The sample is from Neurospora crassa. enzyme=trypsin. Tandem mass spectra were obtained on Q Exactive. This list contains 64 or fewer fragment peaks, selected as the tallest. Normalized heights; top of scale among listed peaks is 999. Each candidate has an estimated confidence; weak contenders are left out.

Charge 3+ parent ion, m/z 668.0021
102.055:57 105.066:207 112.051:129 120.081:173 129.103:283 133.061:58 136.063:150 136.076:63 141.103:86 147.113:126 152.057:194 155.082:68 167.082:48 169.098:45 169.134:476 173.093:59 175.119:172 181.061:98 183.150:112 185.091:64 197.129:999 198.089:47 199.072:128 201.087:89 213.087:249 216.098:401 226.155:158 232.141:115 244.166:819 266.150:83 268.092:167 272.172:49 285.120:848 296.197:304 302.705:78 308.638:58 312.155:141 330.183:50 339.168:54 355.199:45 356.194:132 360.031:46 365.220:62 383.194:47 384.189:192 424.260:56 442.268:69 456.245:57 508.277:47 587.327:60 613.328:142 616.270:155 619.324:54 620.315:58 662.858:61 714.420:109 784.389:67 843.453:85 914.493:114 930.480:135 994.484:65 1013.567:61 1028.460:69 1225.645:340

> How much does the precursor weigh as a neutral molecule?
Multiplying (m/z − 1.00728) by 3 gives a neutral mass of 2000.984 Da.

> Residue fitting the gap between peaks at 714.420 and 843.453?
The step is 129.033; glutamate (E) has residue mass 129.043 and matches it.

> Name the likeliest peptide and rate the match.
SQS(ph)VPVVPDVAEGSKPTPK (98%)

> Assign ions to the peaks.
102.06 is immonium E | 129.10 is y1-18 | 147.11 is y1 | 198.09 is b2-18 | 199.07 is b2-17 | 216.10 is b2 | 226.16 is y2-18 | 244.17 is y2 | 285.12 is b3-98 | 296.20 is internal VPV | 312.16 is internal VPD | 383.19 is internal PDVA | 384.19 is b4-98 | 424.26 is y4-18 | 442.27 is y4 | 508.28 is internal PVVPD | 613.33 is y12^2 | 662.86 is y13^2 | 714.42 is y7 | 843.45 is y8 | 914.49 is y9 | 1013.57 is y10 | 1225.65 is y12

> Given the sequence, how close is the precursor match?
The computed m/z is 668.0013; the error is therefore +1.2 ppm.

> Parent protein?
Uncharacterized protein (NCU04053, Q7RZG3), residues 779 to 797.

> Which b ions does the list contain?
b2.